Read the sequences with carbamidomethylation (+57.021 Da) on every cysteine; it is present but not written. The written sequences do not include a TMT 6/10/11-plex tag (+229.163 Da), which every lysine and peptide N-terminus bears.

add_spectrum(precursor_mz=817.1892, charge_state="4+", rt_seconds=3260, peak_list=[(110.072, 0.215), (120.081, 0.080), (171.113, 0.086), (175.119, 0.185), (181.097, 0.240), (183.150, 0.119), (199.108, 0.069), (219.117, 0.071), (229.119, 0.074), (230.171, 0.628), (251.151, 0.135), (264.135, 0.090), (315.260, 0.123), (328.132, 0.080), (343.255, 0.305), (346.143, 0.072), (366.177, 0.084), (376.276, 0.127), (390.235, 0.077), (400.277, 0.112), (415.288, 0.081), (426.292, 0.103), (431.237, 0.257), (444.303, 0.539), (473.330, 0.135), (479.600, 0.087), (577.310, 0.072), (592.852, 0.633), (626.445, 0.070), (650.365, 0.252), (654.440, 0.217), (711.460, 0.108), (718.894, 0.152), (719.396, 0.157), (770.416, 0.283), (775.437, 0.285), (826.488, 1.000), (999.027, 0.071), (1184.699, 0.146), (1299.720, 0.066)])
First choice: LTPIGDPTM(+15.99)VVEW(+31.99)LHDGKPLEAANR, 75% or LTPIGDP(+15.99)TMVVEW(+31.99)LHDGKPLEAANR, 5%
The site of the modification is ambiguous.
Neutral mass: 3264.728 Da
Assignments, taking the likeliest candidate:
m/z 110.072: immonium H
m/z 171.113: internal-IG
m/z 175.119: y(1)
m/z 181.097: internal-TP-18
m/z 199.108: internal-TP
m/z 229.119: internal-VE
m/z 230.171: tag ion
m/z 251.151: internal-LH
m/z 315.260: a(1)
m/z 328.132: internal-PTM(+15.99)-18
m/z 343.255: b(1)
m/z 346.143: internal-PTM(+15.99)
m/z 366.177: internal-LHD
m/z 415.288: internal-GK
m/z 426.292: b(2)-18
m/z 431.237: y(4)
m/z 444.303: b(2)
m/z 479.600: y(11)^3+
m/z 592.852: y(9)^2+
m/z 626.445: a(4)
m/z 650.365: y(10)^2+
m/z 654.440: b(4)
m/z 711.460: b(5)
m/z 718.894: y(11)^2+
m/z 719.396: y(11)^2+ isotope
m/z 770.416: y(7)
m/z 775.437: y(12)^2+
m/z 826.488: b(6)
m/z 1184.699: y(9)
m/z 1299.720: y(10)

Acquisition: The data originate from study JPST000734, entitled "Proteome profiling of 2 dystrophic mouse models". Sample from Mus musculus. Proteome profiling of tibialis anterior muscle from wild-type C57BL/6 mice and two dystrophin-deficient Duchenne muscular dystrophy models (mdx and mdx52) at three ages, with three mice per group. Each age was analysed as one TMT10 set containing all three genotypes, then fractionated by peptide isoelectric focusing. Peptides were produced with trypsin as the protease. Instrument: Q Exactive; fragmentation: HCD.